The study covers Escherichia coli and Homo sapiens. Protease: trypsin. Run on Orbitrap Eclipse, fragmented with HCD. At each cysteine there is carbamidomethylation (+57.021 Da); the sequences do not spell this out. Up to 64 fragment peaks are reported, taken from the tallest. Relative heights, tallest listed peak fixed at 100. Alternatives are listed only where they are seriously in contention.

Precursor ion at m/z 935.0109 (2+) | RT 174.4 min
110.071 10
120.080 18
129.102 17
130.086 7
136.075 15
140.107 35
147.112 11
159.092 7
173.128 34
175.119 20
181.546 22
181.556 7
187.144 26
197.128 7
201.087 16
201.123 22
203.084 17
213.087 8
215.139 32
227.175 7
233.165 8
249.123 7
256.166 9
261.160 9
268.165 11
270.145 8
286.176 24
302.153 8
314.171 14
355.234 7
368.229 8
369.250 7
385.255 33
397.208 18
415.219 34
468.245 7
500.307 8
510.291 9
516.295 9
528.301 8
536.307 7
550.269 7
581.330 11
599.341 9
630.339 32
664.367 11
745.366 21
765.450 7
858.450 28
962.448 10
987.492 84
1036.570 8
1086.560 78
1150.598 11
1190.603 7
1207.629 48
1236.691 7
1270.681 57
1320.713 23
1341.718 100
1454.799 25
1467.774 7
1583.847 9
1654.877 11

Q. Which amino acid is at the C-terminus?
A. R, arginine.

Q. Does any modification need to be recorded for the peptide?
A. Yes, this peptide carries propionylation on K7.

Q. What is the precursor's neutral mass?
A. Computed: 1868.007 Da. Method: (m/z − 1.00728) × 2.

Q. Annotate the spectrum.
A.
175.119	y1 +R
385.255	y3 +PL
516.295	y4 +M
630.339	y5 +N
745.366	y6 +D
858.450	y7 +L
987.492	y8 +E
1086.560	y9 +V
1270.681	y10 +K(+56.03)
1341.718	y11 +A
1454.799	y12 +I
1583.847	y13 +E
1654.877	y14 +A
215.139	b2 +TL
286.176	b3 +A
415.219	b4 +E
528.301	b5 +I
599.341	b6 +A
368.229	y3-NH3
197.128	b2-H2O
268.165	b3-H2O
397.208	b4-H2O
510.291	b5-H2O
581.330	b6-H2O
765.450	b7-H2O
187.144	a2
500.307	a5
201.087	internal-AE
256.166	internal-AK(+56.03)
314.171	internal-LAE
355.234	internal-AK(+56.03)V
369.250	internal-IAK(+56.03)

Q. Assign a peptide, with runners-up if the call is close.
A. TLAEIAK(+56.03)VELDNMPLR
Probability correct: 90%

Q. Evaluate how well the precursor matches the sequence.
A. Computed m/z 935.0111, giving -0.3 ppm error.

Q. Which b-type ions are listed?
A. b2, b3, b4, b5 and b6.

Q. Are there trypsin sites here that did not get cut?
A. No missed sites.